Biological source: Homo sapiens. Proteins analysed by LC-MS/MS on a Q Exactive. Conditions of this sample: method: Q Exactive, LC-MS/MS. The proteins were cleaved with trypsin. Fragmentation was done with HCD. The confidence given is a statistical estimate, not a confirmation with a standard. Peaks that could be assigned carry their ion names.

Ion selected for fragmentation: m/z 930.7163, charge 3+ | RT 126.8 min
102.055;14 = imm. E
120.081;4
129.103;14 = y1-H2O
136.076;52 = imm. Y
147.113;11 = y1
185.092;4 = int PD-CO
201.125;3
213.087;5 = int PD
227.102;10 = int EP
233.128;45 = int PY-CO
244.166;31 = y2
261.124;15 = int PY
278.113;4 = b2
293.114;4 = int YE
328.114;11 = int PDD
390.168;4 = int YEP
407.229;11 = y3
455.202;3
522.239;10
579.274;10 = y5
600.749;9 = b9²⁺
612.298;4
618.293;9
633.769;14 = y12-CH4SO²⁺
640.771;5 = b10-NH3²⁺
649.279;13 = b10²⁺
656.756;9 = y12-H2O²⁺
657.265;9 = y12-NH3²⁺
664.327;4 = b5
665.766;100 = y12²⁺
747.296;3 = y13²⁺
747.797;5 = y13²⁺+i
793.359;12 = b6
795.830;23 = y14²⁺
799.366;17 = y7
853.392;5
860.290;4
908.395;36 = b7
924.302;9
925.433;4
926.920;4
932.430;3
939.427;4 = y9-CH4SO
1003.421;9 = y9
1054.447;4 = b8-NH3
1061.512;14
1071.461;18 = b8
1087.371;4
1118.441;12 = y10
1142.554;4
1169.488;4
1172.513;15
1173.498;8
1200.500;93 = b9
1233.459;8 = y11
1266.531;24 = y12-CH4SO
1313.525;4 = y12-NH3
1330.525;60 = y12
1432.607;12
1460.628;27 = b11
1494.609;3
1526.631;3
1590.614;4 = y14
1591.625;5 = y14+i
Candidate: YNMRVEDYEPYPDDGM(+15.99)GYGDYPK (confident)
PTMs: oxidation on M16 | Chemical formula: C123H168N28O43S2 | Theoretical neutral mass: 2789.1261 Da | Mass error: +0.3 ppm | Explained intensity: 86% | Bond coverage: 16 of 22 | Protein: NADH dehydrogenase [ubiquinone] 1 beta subcomplex subunit 8, mitochondrial (NDUFB8, O95169) | Protein positions: 55-77